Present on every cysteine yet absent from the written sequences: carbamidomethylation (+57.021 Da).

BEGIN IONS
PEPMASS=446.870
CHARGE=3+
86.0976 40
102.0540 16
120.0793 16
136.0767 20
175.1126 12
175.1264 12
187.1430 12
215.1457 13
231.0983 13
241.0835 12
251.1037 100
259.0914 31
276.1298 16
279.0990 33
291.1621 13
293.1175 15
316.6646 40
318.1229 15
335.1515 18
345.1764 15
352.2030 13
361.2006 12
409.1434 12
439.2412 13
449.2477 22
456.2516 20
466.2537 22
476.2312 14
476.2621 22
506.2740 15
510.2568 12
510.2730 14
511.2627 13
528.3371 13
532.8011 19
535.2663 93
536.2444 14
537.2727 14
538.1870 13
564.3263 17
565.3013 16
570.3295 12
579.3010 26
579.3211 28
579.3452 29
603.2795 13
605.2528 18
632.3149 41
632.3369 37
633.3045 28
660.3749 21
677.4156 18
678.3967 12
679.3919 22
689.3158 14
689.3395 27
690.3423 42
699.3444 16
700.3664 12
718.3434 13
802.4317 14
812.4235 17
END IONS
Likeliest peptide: DYEEIGPSICR - secure, 99%
Mods: only the fixed ones
Protein: Actin-related protein 3 (ACTR3, P61158)
Taxon: Homo sapiens
Neutral mass: 1337.588 Da
Stretches of unproven order: D1-Y2, S8-I9, C10-R11
Peaks accounted for: 86.0976 imm(L/I) | 102.0540 imm(E) | 136.0767 imm(Y) | 251.1037 a2 | 279.0990 b2 | 316.6646 y5++ | 318.1229 y2-NH3 | 335.1515 y2 | 345.1764 y6++ | 535.2663 y4 | 603.2795 y10-H2O++ | 632.3149 y5 | 689.3395 y6 | 802.4317 y7

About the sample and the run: The sample originates from Homo sapiens. Recorded for this sample: material: induced pluripotent stem cells; strain: 32R1-P32. The protease used was trypsin. What were the spectra measured on? TripleTOF 5600.